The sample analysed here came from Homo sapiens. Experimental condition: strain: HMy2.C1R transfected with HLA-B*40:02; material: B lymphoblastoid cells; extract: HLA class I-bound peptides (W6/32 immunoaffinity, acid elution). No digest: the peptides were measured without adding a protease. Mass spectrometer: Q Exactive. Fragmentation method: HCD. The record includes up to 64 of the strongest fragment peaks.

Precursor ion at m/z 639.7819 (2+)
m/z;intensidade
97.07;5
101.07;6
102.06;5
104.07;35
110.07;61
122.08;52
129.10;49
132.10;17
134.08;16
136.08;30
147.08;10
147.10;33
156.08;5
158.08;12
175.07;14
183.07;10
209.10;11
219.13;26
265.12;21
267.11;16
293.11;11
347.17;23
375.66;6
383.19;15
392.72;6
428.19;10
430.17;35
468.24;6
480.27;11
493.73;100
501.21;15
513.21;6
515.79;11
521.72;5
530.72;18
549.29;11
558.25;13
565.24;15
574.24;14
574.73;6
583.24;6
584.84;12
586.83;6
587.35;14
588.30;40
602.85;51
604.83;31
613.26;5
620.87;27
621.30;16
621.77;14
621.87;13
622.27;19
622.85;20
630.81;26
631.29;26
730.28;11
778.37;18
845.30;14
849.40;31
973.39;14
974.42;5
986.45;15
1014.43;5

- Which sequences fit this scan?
  * YEHANDDKSSL | very high

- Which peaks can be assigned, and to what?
  y9++ 493.73
immonium H 110.07
b3 430.17
y8 849.40
immonium Y 136.08
y2 219.13
a2 265.12
b9++ 530.72
y7 778.37
y1 132.10
internal EH 267.11
b10-H2O++ 565.24
y9 986.45
b4 501.21
b7 845.30
internal SS 175.07
b8 973.39
y10++ 558.25
internal HA 209.10
b6 730.28
y5 549.29
b2 293.11
internal SS-CO 147.08
b9-H2O++ 521.72
immonium E 102.06

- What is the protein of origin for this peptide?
  Pyridoxal-dependent decarboxylase domain-containing protein 1 (PDXDC1, Q6P996), residues 525 to 535.